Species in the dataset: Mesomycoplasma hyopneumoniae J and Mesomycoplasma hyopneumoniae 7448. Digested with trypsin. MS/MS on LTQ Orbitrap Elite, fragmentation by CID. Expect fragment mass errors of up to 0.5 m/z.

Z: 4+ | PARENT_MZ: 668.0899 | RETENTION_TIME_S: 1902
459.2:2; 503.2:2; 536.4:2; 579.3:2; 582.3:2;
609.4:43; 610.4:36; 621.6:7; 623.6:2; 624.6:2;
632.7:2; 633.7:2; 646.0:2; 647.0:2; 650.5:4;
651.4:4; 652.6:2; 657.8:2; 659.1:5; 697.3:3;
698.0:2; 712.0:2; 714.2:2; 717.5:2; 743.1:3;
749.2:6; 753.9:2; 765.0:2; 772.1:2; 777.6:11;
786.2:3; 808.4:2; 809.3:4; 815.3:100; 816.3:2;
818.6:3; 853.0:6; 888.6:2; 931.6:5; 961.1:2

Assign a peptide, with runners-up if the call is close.
LISEDHLPEEIEFNSAENDKLVK
Probability correct: 0.99

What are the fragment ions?
815.3	y21+++
931.6	y16++
818.6	y14++
697.3	y12++
808.4	b7
582.3	b10++